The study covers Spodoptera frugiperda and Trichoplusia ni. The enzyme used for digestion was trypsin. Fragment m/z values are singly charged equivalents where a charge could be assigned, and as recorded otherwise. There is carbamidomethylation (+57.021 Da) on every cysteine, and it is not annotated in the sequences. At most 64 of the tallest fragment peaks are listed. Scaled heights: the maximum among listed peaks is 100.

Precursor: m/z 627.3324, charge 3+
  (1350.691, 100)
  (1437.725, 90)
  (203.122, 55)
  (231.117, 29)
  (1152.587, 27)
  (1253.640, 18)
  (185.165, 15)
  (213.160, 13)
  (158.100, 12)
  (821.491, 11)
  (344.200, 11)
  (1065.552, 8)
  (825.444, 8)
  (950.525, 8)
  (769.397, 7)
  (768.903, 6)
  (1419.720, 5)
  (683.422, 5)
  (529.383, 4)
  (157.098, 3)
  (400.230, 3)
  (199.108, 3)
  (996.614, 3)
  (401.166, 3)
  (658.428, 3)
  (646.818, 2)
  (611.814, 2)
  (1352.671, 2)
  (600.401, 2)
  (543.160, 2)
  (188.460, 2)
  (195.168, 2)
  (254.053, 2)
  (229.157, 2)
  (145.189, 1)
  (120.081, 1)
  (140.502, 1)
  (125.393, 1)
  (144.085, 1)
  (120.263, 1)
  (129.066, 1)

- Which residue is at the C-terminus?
  Lysine [K].

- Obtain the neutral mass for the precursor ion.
  It is 1878.975 Da, since (m/z − 1.00728) × 3 gives that value.

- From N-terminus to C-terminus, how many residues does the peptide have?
  Residue count: 16.

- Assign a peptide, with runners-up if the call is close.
  MVLVSPTSDEYELLRK, probability 99%

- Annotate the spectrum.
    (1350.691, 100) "y11"
  (1437.725, 90) "y12"
  (203.122, 55) "a2"
  (231.117, 29) "b2"
  (1152.587, 27) "y9"
  (1253.640, 18) "y10"
  (185.165, 15) "internal-VL-CO"
  (213.160, 13) "internal-VL"
  (158.100, 12) "n/a"
  (821.491, 11) "y6"
  (344.200, 11) "b3"
  (1065.552, 8) "y8"
  (825.444, 8) "y14^2"
  (950.525, 8) "y7"
  (769.397, 7) "n/a"
  (768.903, 6) "y13^2"
  (1419.720, 5) "y12-H2O"
  (683.422, 5) "n/a"
  (529.383, 4) "y4"
  (157.098, 3) "n/a"
  (400.230, 3) "n/a"
  (199.108, 3) "internal-PT"
  (996.614, 3) "n/a"
  (401.166, 3) "internal-PTSD"
  (658.428, 3) "y5"
  (646.818, 2) "n/a"
  (611.814, 2) "n/a"
  (1352.671, 2) "n/a"
  (600.401, 2) "n/a"
  (543.160, 2) "n/a"
  (188.460, 2) "n/a"
  (195.168, 2) "n/a"
  (254.053, 2) "n/a"
  (229.157, 2) "n/a"
  (145.189, 1) "n/a"
  (120.081, 1) "n/a"
  (140.502, 1) "n/a"
  (125.393, 1) "n/a"
  (144.085, 1) "n/a"
  (120.263, 1) "n/a"
  (129.066, 1) "n/a"

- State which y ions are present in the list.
  y4, y5, y6, y7, y8, y9, y10, y11, y12, y13 and y14.